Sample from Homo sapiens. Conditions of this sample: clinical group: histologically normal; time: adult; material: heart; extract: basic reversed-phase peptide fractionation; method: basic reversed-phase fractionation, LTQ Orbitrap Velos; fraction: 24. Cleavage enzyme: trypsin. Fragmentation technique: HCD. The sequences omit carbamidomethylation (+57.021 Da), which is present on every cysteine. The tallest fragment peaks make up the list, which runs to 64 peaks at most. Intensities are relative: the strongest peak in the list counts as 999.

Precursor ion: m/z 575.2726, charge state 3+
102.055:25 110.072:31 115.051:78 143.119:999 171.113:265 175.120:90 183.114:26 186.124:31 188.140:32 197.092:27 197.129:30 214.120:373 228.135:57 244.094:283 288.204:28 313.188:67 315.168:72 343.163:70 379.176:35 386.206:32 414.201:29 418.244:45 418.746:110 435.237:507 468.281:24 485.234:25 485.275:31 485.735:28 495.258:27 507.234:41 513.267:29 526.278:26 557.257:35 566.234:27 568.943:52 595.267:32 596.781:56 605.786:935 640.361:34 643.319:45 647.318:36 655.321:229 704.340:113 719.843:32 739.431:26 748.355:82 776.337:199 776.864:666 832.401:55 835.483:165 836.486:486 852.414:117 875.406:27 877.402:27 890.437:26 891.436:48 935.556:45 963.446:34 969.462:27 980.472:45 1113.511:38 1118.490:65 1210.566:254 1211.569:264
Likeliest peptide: GLGGEVPGSHQGPDPYR with an M+1 precursor [0.90]
PTMs: none
Formula: C74H111N23O25
Intensity explained: 71%
Source protein: Transmembrane protein 205 (TMEM205, Q6UW68)
Organism: Homo sapiens
Measured neutral mass: 1722.796 Da (M+1 peak)
Order taken from the database: G1-L2, G8-S9, P13-D14, P15-Y16
Annotated peaks: y1 = 175.120, y3 = 435.237, y5 = 647.318, y6 = 704.340, y7 = 832.401, y8 = 969.462, y8^2 = 485.234, y10 = 1113.511, y10^2 = 557.257, y11 = 1210.566, y11^2 = 605.786, y12^2 = 655.321, y13^2 = 719.843, y14^2 = 748.355, y15^2 = 776.864, b2 = 171.113, b3 = 228.135, b5 = 414.201, b6 = 513.267, b10 = 891.436, y11-H2O^2 = 596.781, b6-H2O = 495.258, a2 = 143.119, a5 = 386.206, a6 = 485.275, precursor-H2O^3 = 568.943, int. GG = 115.051, int. VP = 197.129, int. GGE = 244.094, int. GGEV = 343.163, int. PGSH = 379.176, int. PGSHQ = 507.234, imm E = 102.055, imm H = 110.072, y8^2 iso1 = 485.735, y11 iso1 = 1211.569